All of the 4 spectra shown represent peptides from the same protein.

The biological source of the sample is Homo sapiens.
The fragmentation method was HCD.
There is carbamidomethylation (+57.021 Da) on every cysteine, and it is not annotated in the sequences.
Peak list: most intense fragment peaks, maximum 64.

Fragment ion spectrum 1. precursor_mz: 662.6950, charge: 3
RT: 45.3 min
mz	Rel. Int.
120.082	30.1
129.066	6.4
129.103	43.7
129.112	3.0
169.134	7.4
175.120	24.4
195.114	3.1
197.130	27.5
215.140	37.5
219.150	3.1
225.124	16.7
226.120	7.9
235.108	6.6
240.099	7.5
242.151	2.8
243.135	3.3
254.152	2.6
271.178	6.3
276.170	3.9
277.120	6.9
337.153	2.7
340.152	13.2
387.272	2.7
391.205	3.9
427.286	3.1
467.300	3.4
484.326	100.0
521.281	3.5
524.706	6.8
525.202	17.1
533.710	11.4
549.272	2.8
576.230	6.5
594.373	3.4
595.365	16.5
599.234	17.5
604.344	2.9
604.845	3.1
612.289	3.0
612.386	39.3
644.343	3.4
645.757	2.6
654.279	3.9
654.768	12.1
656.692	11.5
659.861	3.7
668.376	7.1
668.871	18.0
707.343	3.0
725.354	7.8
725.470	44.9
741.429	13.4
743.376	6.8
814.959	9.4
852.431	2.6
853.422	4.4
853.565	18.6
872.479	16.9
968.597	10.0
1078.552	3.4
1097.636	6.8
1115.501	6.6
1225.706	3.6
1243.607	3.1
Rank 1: ELDFKQQEDKLQPVLR (0.99)
Labelled peaks:
m/z 175.120: y1
m/z 387.272: y3
m/z 484.326: y4
m/z 612.386: y5
m/z 725.470: y6
m/z 853.565: y7
m/z 427.286: y7++
m/z 968.597: y8
m/z 1097.636: y9
m/z 1225.706: y10
m/z 741.429: y12++
m/z 814.959: y13++
m/z 872.479: y14++
m/z 243.135: b2
m/z 271.178: y2-NH3
m/z 467.300: y4-NH3
m/z 595.365: y5-NH3
m/z 604.344: y10-H2O++
m/z 668.376: y11-H2O++
m/z 668.871: y11-NH3++
m/z 225.124: b2-H2O
m/z 340.152: b3-H2O
m/z 743.376: b6-H2O
m/z 1115.501: b9-H2O
m/z 1243.607: b10-H2O
m/z 215.140: a2
m/z 656.692: precursor-H2O+++
m/z 169.134: internal PV-CO
m/z 197.130: internal PV
m/z 226.120: internal QP
m/z 242.151: internal LQ
m/z 276.170: internal FK
m/z 120.082: imm F
m/z 604.845: y10-H2O++ iso1

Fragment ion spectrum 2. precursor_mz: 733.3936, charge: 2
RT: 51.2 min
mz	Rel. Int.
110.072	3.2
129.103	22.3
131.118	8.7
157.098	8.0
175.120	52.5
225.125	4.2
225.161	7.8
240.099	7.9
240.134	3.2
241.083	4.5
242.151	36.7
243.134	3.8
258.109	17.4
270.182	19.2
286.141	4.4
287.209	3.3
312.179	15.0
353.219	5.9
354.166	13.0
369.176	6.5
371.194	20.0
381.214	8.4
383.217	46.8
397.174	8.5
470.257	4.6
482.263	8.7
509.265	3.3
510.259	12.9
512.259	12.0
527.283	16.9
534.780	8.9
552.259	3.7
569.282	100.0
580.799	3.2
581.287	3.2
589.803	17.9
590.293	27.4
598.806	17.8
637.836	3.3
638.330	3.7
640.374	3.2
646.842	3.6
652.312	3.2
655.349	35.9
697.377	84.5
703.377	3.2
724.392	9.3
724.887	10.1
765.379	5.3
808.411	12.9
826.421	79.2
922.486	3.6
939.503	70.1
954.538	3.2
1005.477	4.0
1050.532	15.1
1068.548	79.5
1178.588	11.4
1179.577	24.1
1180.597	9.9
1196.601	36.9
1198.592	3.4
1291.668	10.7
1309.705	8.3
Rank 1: GVIQELEKGEAHR (0.99)
Labelled peaks:
m/z 175.120: y1
m/z 312.179: y2
m/z 383.217: y3
m/z 512.259: y4
m/z 569.282: y5
m/z 697.377: y6
m/z 826.421: y7
m/z 939.503: y8
m/z 470.257: y8++
m/z 1068.548: y9
m/z 534.780: y9++
m/z 1196.601: y10
m/z 598.806: y10++
m/z 1309.705: y11
m/z 655.349: y11++
m/z 157.098: b2
m/z 270.182: b3
m/z 527.283: b5
m/z 640.374: b6
m/z 954.538: b9
m/z 1291.668: b12
m/z 552.259: y5-NH3
m/z 808.411: y7-H2O
m/z 922.486: y8-NH3
m/z 1050.532: y9-H2O
m/z 1178.588: y10-H2O
m/z 1179.577: y10-NH3
m/z 589.803: y10-H2O++
m/z 590.293: y10-NH3++
m/z 646.842: y11-NH3++
m/z 381.214: b4-NH3
m/z 510.259: b5-NH3
m/z 129.103: a2
m/z 724.392: precursor-H2O++
m/z 724.887: precursor-NH3++
m/z 225.125: internal EL-H2O
m/z 240.099: internal QE-H2O
m/z 242.151: internal IQ
m/z 243.134: internal EL
m/z 258.109: internal QE
m/z 371.194: internal IQE
m/z 110.072: imm H

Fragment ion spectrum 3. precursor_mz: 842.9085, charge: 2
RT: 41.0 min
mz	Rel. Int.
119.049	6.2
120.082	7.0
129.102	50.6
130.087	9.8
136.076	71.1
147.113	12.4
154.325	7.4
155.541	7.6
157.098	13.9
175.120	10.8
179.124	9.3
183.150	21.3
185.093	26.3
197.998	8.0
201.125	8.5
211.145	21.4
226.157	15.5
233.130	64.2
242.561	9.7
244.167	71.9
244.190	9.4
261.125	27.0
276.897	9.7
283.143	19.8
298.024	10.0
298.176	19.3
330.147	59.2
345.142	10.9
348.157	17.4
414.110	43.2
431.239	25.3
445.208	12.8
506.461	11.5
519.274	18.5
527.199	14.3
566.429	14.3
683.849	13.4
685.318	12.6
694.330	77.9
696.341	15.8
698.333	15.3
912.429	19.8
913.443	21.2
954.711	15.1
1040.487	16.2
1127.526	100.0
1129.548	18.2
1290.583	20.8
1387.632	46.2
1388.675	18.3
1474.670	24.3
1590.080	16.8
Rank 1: IPSPYSQETYSSTPK (0.99)
Labelled peaks:
m/z 147.113: y1
m/z 244.167: y2
m/z 519.274: y5
m/z 912.429: y8
m/z 1040.487: y9
m/z 1127.526: y10
m/z 1290.583: y11
m/z 1387.632: y12
m/z 694.330: y12++
m/z 1474.670: y13
m/z 211.145: b2
m/z 298.176: b3
m/z 129.102: y1-H2O
m/z 130.087: y1-NH3
m/z 226.157: y2-H2O
m/z 685.318: y12-H2O++
m/z 183.150: a2
m/z 157.098: internal PS-CO
m/z 185.093: internal PS
m/z 233.130: internal PY-CO
m/z 261.125: internal PY
m/z 330.147: internal SPY-H2O
m/z 345.142: internal SQE
m/z 348.157: internal SPY
m/z 445.208: internal PSPY
m/z 136.076: imm Y

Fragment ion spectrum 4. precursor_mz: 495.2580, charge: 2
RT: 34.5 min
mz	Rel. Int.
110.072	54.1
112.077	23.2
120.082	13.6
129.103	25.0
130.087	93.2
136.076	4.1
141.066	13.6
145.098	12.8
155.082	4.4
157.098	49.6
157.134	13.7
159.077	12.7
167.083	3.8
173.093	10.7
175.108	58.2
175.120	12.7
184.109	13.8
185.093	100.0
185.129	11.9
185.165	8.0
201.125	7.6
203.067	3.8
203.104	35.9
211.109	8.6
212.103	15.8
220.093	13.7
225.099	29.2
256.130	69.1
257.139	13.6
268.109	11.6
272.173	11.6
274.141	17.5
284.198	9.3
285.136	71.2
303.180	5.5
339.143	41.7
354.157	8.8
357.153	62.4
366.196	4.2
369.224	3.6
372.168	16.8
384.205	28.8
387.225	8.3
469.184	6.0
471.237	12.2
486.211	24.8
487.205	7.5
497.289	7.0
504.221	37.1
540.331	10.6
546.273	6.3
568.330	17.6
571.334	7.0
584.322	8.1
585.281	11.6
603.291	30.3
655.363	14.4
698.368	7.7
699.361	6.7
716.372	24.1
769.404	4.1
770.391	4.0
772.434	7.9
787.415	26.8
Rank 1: TTALVFHSN (0.99)
Labelled peaks:
m/z 220.093: y2
m/z 357.153: y3
m/z 504.221: y4
m/z 603.291: y5
m/z 716.372: y6
m/z 787.415: y7
m/z 203.104: b2
m/z 274.141: b3
m/z 387.225: b4
m/z 203.067: y2-NH3
m/z 339.143: y3-H2O
m/z 486.211: y4-H2O
m/z 585.281: y5-H2O
m/z 698.368: y6-H2O
m/z 769.404: y7-H2O
m/z 770.391: y7-NH3
m/z 185.093: b2-H2O
m/z 256.130: b3-H2O
m/z 175.108: a2
m/z 145.098: internal TA-CO
m/z 155.082: internal TA-H2O
m/z 157.134: internal AL-CO
m/z 173.093: internal TA
m/z 185.129: internal AL
m/z 225.099: internal HS
m/z 257.139: internal FH-CO
m/z 284.198: internal ALV
m/z 285.136: internal FH
m/z 354.157: internal FHS-H2O
m/z 372.168: internal FHS
m/z 384.205: internal VFH
m/z 471.237: internal VFHS
m/z 497.289: internal LVFH
m/z 110.072: imm H
m/z 120.082: imm F

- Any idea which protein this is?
  Inhibitory synaptic factor 2A (INSYN2A, Q6ZSG2).

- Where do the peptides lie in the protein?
  TTALVFHSN (170-178), GVIQELEKGEAHR (381-393), ELDFKQQEDKLQPVLR (421-436), IPSPYSQETYSSTPK (447-461).

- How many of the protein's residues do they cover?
  Coverage 11% (53/479 residues).